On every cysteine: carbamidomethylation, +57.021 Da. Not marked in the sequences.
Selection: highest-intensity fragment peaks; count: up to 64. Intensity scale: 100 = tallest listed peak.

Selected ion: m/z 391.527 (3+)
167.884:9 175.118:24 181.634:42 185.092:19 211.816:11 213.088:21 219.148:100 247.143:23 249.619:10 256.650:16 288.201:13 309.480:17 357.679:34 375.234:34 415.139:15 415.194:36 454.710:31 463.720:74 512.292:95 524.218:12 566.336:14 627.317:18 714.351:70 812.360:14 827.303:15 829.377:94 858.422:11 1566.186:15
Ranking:
* VFPDSDHSIR: 0.99
Theoretical neutral mass: 1171.5622 Da | Share of listed intensity explained: 81% | Cleavages seen: 8 of 9 | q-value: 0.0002 | From protein: Dipeptidyl aminopeptidase B (DAP2, P18962) | Residues: 783-792 | Protein's organism: Saccharomyces cerevisiae | Precursor neutral mass: 1171.559 Da | Termini: one end was not made by the enzyme
Peaks accounted for:
* 175.118 = y1+
* 185.092 = int PD-CO
* 213.088 = int PD
* 219.148 = a2+
* 247.143 = b2+
* 256.650 = y4++
* 288.201 = y2+
* 309.480 = y8+++
* 357.679 = y6++
* 375.234 = y3+
* 415.194 = y7++
* 454.710 = y8-H2O++
* 463.720 = y8++
* 512.292 = y4+
* 627.317 = y5+
* 714.351 = y6+
* 829.377 = y7+

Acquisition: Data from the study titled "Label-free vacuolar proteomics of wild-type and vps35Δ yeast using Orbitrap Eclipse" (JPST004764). Organism(s): Saccharomyces cerevisiae. Recorded for this sample: strain: BY4741; material: isolated vacuoles; genotype: vps35 deletion; time: stationary phase. The proteins had been digested by trypsin. Tandem mass spectra were obtained on Orbitrap Eclipse by means of HCD fragmentation.